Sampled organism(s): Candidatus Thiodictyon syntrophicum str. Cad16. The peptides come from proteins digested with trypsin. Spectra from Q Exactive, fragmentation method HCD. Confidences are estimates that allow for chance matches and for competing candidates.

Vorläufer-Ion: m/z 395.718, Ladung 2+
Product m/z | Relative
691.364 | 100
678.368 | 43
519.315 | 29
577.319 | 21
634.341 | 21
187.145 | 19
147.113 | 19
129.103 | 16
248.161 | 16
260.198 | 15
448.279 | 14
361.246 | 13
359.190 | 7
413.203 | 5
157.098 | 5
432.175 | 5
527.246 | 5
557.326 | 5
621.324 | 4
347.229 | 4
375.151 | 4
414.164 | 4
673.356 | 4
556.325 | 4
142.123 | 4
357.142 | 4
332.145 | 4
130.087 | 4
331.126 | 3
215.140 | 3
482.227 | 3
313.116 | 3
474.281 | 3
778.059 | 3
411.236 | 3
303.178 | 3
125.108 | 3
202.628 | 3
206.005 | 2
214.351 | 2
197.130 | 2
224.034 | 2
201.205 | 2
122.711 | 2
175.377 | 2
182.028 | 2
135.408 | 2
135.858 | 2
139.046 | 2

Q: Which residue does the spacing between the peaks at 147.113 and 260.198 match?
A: Observed 113.085, residue mass 113.084, matched to leucine or isoleucine (L/I).

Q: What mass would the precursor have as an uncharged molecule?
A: Mass (neutral) 789.421 Da, computed as (m/z − 1.00728) × 2.

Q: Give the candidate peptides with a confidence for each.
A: VGDSATLK (99%)

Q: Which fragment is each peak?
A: 129.103 a2; 130.087 y1-NH3; 147.113 y1; 157.098 b2; 260.198 y2; 331.126 GDSA internal; 361.246 y3; 375.151 DSAT internal; 519.315 y5; 634.341 y6; 673.356 y7-H2O; 691.364 y7
Probable co-eluting peptide: LTETVTK/2 at m/z 396.23, with 215.140 b2; 248.161 y2; 347.229 y3; 448.279 y4; 577.319 y5; 678.368 y6